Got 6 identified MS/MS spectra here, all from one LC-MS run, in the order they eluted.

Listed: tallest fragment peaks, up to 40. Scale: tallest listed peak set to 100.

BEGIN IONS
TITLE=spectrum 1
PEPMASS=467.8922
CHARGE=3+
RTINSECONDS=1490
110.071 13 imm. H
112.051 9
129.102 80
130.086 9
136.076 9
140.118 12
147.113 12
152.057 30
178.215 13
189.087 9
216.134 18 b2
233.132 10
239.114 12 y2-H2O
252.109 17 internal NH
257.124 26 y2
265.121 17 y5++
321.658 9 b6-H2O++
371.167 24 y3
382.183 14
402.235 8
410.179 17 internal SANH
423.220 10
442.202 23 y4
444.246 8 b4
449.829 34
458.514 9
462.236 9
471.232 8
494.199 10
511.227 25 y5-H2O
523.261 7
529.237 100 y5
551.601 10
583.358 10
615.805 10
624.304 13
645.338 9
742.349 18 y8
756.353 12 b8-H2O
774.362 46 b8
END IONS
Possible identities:
* SKIDSEGGVSANHT - 99%
PTMs: none
Intensity explained: 52%
Protein match: Peroxisomal multifunctional enzyme type 2 (HSD17B4, P51659)
Location: 300-313
Species: Homo sapiens
Precursor neutral mass: 1400.655 Da

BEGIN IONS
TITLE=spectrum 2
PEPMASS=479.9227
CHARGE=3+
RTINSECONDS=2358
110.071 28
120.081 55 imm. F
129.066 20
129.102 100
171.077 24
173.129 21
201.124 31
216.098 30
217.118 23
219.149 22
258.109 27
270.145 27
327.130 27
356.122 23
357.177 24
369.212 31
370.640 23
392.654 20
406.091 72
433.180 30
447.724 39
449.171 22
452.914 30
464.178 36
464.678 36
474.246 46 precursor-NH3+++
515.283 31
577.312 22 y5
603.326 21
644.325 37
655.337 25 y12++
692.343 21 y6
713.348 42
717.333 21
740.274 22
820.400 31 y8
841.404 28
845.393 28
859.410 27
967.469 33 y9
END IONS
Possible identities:
* KDVKFGADARALM[Oxidation] - 90%
PTMs: oxidation on M13
Intensity explained: 18%
Protein match: 60 kDa heat shock protein, mitochondrial (HSPD1, P10809)
Location: 28-40
Species: Homo sapiens
Precursor neutral mass: 1436.746 Da

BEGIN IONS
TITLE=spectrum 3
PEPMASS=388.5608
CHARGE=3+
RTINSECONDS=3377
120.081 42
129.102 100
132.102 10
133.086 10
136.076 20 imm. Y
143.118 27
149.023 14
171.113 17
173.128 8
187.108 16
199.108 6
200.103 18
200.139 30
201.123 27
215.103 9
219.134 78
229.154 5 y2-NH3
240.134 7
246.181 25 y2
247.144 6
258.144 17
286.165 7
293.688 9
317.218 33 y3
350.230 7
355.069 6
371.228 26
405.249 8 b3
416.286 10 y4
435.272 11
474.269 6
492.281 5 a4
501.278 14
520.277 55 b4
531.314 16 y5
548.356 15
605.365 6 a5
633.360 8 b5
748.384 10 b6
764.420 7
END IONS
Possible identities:
* KLYDIDVAKV - 99%
PTMs: none
Intensity explained: 27%
Protein match: Large ribosomal subunit protein uL23 (RPL23A, P62750)
Location: 115-124
Species: Homo sapiens
Precursor neutral mass: 1162.661 Da

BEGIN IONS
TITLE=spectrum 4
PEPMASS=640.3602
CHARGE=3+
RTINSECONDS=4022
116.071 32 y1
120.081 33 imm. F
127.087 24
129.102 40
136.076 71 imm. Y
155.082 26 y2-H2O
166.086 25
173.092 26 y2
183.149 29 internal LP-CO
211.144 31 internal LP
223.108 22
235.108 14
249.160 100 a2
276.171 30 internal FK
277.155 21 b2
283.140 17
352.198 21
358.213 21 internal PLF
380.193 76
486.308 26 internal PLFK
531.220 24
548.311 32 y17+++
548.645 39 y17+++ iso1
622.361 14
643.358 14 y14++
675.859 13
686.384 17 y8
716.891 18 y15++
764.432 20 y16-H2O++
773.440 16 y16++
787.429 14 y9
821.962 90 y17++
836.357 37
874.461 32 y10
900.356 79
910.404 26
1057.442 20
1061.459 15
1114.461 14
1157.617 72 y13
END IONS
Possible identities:
* YLPLFKPSVSTSKAIGGGP - 99%
PTMs: none
Intensity explained: 63%
Protein match: Electrogenic aspartate/glutamate antiporter SLC25A13, mitochondrial (SLC25A13, Q9UJS0)
Location: 657-675
Species: Homo sapiens
Precursor neutral mass: 1918.059 Da

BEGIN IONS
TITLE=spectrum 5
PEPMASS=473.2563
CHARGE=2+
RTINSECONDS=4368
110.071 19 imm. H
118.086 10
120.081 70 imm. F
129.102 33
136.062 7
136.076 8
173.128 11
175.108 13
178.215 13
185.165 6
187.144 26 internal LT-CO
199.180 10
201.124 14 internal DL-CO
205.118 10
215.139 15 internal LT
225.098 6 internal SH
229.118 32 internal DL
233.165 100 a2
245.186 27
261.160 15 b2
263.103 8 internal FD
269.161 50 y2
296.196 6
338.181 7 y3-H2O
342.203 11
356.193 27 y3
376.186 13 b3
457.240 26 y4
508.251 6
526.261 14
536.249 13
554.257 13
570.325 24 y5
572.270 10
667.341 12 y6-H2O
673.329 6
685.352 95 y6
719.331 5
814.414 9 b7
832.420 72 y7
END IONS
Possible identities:
* IFDLTSHL - 99%
PTMs: none
Intensity explained: 73%
Protein match: 52 kDa repressor of the inhibitor of the protein kinase (THAP12, O43422)
Location: 85-92
Species: Homo sapiens
Precursor neutral mass: 944.498 Da

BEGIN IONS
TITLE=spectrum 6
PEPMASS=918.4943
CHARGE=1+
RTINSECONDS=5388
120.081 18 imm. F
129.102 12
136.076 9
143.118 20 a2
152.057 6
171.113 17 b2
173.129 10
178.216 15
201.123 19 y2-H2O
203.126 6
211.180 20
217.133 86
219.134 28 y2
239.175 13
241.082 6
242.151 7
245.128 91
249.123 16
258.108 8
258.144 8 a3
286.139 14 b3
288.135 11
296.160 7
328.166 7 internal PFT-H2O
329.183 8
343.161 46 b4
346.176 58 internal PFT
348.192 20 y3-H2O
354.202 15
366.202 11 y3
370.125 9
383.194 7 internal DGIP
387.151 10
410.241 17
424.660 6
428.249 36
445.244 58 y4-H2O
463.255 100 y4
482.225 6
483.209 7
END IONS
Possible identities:
* GLDGIPFTV - 99%
PTMs: none
Intensity explained: 50%
Protein match: Thyroid receptor-interacting protein 6 (TRIP6, Q15654)
Location: 371-379
Species: Homo sapiens
Precursor neutral mass: 917.487 Da

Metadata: Sample from Homo sapiens. Conditions of this sample: extract: HLA-I bound peptides (immunoprecipitation). No enzymatic digestion preceded the measurement of these peptides. MS instrument: Orbitrap Fusion Lumos | fragmentation: HCD.